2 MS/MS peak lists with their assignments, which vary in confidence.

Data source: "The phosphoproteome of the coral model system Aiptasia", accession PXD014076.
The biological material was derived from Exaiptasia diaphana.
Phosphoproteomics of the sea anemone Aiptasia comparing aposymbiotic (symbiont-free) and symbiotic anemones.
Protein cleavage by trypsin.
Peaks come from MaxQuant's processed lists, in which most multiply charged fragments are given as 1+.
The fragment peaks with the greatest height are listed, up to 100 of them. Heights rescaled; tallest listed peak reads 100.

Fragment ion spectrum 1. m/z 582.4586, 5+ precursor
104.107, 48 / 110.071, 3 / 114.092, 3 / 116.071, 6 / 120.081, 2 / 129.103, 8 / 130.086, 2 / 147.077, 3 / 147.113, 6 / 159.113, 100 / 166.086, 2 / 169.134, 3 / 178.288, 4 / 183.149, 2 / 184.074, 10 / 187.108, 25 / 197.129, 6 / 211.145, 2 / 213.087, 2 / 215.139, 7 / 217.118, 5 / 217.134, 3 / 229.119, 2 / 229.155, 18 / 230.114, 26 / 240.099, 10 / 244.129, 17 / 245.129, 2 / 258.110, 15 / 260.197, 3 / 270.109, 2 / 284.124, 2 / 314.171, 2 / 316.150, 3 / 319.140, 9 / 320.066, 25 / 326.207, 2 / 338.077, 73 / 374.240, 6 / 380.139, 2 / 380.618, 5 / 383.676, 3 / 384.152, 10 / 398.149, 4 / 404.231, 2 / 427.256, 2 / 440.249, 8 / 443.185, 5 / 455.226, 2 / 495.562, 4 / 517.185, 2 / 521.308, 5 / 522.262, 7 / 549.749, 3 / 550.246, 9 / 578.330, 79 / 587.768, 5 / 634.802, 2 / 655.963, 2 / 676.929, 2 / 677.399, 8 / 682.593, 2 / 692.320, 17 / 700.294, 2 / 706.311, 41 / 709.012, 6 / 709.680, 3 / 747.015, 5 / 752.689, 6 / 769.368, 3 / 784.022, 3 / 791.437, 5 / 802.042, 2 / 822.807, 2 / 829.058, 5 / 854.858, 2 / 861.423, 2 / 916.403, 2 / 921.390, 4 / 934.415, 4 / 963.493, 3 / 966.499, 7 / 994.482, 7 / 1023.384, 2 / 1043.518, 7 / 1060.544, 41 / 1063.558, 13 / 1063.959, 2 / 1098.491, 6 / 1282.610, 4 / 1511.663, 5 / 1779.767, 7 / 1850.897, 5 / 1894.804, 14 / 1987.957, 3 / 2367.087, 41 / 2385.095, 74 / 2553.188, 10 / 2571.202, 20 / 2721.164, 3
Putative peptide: MQSLEKDEDES(ph)PSFADFGVQVDLNK (confidence 25%); alternatively anything else (confidence 75%)
Measured neutral mass: 2907.257 Da
Ions assigned:
* 120.08 = immonium F
* 129.10 = y1-H2O
* 130.09 = y1-NH3
* 147.11 = y1
* 244.13 = y2-NH3
* 245.13 = y4 2+
* 319.14 = a3
* 374.24 = y3
* 443.19 = b4-NH3

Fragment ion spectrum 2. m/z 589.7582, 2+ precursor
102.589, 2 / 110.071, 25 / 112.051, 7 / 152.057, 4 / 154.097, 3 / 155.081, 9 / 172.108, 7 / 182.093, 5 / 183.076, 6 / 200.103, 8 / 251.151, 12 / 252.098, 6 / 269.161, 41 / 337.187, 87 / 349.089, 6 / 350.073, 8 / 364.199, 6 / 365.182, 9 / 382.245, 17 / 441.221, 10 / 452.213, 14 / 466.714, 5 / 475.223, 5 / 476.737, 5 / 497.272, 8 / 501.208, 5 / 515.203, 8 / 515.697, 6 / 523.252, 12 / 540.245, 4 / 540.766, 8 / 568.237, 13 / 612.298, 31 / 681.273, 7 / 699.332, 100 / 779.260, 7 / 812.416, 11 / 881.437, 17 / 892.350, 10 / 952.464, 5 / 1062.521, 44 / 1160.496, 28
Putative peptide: QAS(ph)LSDDIHL (confidence 99%)
Modified residues: phosphorylation on S3; Precursor error: +0.2 ppm; Share of listed intensity explained: 57%; Cleavages seen: 7 of 9; Protein match: Uncharacterized protein (A0A913XAP5); Measured neutral mass: 1177.502 Da
Ions assigned:
* 110.07 = immonium H
* 172.11 = a2
* 182.09 = b2-H2O
* 183.08 = b2-NH3
* 200.10 = b2
* 251.15 = y2-H2O
* 269.16 = y2
* 349.09 = b3-H2O
* 350.07 = b3-NH3
* 382.25 = y3
* 441.22 = y8-H3PO4 2+
* 475.22 = b9-H3PO4 2+
* 476.74 = y9-H3PO4 2+
* 497.27 = y4
* 515.20 = b9-H2O 2+
* 515.70 = b9-NH3 2+
* 540.77 = precursor-H3PO4 2+
* 612.30 = y5
* 699.33 = y6
* 779.26 = b7-H2O
* 812.42 = y7
* 881.44 = y8-H3PO4
* 892.35 = b8-H2O